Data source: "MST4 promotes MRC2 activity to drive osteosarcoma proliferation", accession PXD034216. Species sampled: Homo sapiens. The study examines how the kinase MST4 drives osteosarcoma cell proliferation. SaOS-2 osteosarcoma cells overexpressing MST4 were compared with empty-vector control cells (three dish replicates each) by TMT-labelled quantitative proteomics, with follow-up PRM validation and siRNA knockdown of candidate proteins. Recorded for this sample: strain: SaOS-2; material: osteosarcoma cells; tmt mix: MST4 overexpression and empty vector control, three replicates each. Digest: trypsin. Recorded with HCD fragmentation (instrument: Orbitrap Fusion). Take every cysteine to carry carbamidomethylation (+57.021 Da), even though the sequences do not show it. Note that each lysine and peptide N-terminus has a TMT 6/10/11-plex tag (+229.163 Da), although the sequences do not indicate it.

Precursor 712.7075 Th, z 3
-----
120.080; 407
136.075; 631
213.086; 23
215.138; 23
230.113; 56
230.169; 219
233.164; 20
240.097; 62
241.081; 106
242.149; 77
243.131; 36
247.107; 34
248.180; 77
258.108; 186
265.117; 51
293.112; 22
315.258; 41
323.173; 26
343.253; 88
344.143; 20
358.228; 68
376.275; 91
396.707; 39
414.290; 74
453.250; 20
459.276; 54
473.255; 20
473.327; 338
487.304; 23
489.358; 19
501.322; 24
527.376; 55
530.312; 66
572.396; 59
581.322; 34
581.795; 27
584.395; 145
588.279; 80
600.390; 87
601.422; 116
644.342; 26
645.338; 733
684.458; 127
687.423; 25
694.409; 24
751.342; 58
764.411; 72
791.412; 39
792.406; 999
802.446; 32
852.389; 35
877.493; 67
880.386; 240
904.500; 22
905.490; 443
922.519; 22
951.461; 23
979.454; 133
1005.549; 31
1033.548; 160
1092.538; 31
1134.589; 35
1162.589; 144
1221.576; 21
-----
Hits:
  AGDDYEVLELDDVPK [confident, 99%]
Modified residues: only the fixed ones
Molecular formula: C89[13C]8H152N18[15N]2O33
Calculated monoisotopic mass: 2135.1040 Da
Matched intensity: 30%
Protein: E3 ubiquitin-protein ligase Praja-2 (PJA2, O43164)
Position in protein: 59-73
Precursor neutral mass: 2135.101 Da
Residues the ladder does not order: A1-G2
Peaks accounted for: imm(Y) at 136.075, intact tag at 230.169, int. LDD at 344.143, b2 at 358.228, y1 at 376.275, b3 at 473.255, y2 at 473.327, y3 at 572.396, b4 at 588.279, y4 at 687.423, b5 at 751.342, y5 at 802.446, a6 at 852.389, b6 at 880.386, a7 at 951.461, b7 at 979.454, b8 at 1092.538, b9 at 1221.576